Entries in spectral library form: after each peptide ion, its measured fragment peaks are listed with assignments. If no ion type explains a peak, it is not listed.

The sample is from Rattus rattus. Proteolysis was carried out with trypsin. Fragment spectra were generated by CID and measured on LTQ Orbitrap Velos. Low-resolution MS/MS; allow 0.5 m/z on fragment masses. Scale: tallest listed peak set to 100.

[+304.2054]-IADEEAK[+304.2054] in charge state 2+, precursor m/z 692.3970
- 390.38,16 (a_1)
- 418.35,65 (b_1)
- 451.37,38 (y_1)
- 489.32,26 (b_2)
- 522.37,31 (y_2)
- 604.40,88 (b_3)
- 605.35,17 (b_3 13C)
- 651.51,19 (y_3)
- 733.48,14 (b_4)
- 762.50,16 (y_4-H2O)
- 780.49,63 (y_4)
- 781.53,12 (y_4 13C)
- 862.52,27 (b_5)
- 863.56,10 (b_5 13C)
- 895.54,41 (y_5)
- 933.55,23 (b_6)
- 966.57,100 (y_6)
- 967.57,33 (y_6 13C)
Certainty: confident, 99%

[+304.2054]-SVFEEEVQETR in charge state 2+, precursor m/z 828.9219
- 276.25,48 (y_2)
- 392.31,30 (b_1)
- 463.44,11 (a_2)
- 473.38,35 (b_2-H2O)
- 491.37,24 (b_2)
- 632.37,70 (y_5)
- 638.38,24 (b_3)
- 761.47,34 (y_6)
- 762.49,15 (y_6 13C)
- 767.56,44 (b_4)
- 768.66,17 (b_4 13C)
- 890.51,63 (y_7)
- 896.64,19 (b_5)
- 1019.68,38 (y_8)
- 1020.63,20 (y_8 13C)
- 1025.61,45 (b_6)
- 1026.52,27 (b_6 13C)
- 1124.62,20 (b_7)
- 1125.65,12 (b_7 13C)
- 1166.61,100 (y_9)
- 1167.71,44 (y_9 13C)
- 1265.64,53 (y_10)
- 1266.71,36 (y_10 13C)
- 1381.71,15 (b_9)
Certainty: confident, 99%

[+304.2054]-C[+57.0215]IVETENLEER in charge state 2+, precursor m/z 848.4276
- 304.22,26 (y_2)
- 465.28,50 (b_1)
- 550.32,25 (a_2)
- 578.35,37 (b_2)
- 649.43,13 (a_3)
- 660.40,40 (y_5)
- 677.47,46 (b_3)
- 806.54,44 (b_4)
- 807.62,12 (b_4 13C)
- 890.51,69 (y_7)
- 891.48,20 (y_7 13C)
- 1001.52,23 (y_8-H2O)
- 1019.57,64 (y_8)
- 1020.51,28 (y_8 13C)
- 1036.59,21 (b_6)
- 1118.59,100 (y_9)
- 1119.63,52 (y_9 13C)
- 1150.64,15 (b_7)
- 1231.62,76 (y_10)
- 1232.62,36 (y_10 13C)
- 1521.67,11 (b_10)
Certainty: confident, 99%

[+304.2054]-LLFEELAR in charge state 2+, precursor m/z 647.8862
- 229.18,3 (y_2-NH3)
- 359.36,13 (y_3)
- 390.37,10 (a_1)
- 418.34,44 (b_1)
- 488.34,24 (y_4)
- 503.31,4 (a_2)
- 531.37,23 (b_2)
- 599.36,3 (y_5-H2O)
- 617.36,14 (y_5)
- 678.51,12 (b_3)
- 764.48,54 (y_6)
- 765.47,5 (y_6 13C)
- 779.58,3 (a_4)
- 807.58,18 (b_4)
- 860.63,3 (y_7-NH3)
- 877.57,100 (y_7)
- 878.55,13 (y_7 13C)
- 936.59,22 (b_5)
- 1049.66,8 (b_6)
- 1120.72,8 (b_7)
Certainty: confident, 99%